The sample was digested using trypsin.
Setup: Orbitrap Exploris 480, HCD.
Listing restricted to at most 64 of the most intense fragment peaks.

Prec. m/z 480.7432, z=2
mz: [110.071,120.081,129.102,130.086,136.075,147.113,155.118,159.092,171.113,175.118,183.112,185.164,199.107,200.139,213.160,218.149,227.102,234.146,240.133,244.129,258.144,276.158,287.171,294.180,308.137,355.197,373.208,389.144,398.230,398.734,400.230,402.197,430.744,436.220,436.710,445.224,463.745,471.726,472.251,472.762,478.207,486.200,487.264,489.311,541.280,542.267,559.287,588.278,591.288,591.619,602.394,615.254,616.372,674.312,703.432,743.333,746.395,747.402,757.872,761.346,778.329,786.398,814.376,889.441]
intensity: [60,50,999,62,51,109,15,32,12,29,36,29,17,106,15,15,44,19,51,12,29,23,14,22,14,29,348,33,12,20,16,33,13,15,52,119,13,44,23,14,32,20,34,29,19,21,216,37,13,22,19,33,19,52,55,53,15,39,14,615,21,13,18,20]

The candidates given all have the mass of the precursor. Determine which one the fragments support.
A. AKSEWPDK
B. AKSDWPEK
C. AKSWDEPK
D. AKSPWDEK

AKSDWPEK, choice B.

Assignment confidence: 0.99
Assignments: y1-H2O = 129.102, y6 = 761.346, y3 = 373.208, y4 = 559.287, y7++ = 445.224, y1 = 147.113, b2 = 200.139, y1-NH3 = 130.086, y6-H2O = 743.333, y7-NH3++ = 436.710, y5 = 674.312, int. PE = 227.102, b5 = 588.278, b2-NH3 = 183.112, int. SDW = 389.144, b4 = 402.197, W immonium = 159.092, y2-H2O = 258.144, y3-H2O = 355.197, y2 = 276.158, y7 = 889.441, int. SDWP = 486.200, y4-H2O = 541.280, b7 = 814.376, int. PE-CO = 199.107, y7-H2O++ = 436.220, b3 = 287.171